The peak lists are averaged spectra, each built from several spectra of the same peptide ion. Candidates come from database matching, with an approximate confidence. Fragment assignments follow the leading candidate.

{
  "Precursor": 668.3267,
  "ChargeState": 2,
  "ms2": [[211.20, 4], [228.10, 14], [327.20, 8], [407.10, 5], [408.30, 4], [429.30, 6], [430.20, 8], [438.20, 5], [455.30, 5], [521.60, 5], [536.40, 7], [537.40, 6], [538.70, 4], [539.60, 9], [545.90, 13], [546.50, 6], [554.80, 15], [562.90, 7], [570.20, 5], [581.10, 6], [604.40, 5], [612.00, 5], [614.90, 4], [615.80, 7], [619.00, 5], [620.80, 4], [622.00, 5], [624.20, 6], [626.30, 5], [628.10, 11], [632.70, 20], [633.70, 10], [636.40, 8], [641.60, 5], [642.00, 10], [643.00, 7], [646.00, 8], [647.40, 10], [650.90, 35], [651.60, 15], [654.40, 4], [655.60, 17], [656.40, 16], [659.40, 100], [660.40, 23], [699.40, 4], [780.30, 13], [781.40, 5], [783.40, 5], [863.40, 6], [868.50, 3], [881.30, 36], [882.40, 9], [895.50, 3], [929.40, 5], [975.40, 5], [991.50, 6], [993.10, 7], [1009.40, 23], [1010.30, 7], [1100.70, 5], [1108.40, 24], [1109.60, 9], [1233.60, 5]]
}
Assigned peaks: 211.20 is b2-NH3, 228.10 is b2, 327.20 is b3, 407.10 is y3, 438.20 is b4-NH3, 455.30 is b4, 545.90 is y9-H2O 2+, 554.80 is y9 2+, 654.40 is b6-NH3, 659.40 is prec-H2O 2+, 780.30 is y6, 781.40 is y6 13C, 783.40 is b7-NH3, 863.40 is y7-H2O, 881.30 is y7, 882.40 is y7 13C, 929.40 is b8, 1009.40 is y8, 1010.30 is y8 13C, 1108.40 is y9, 1109.60 is y9 13C
Top candidate: LNVQTDEELM[+15.9949]K [very strong, 99%]
Theoretical neutral mass: 1334.6388 Da; Backbone bonds with an ion: 5 of 10; Organism: Schizosaccharomyces pombe

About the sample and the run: Sample source (organism): Schizosaccharomyces pombe. Which fragmentation method? CID. Fragment m/z values are accurate only to about 0.5.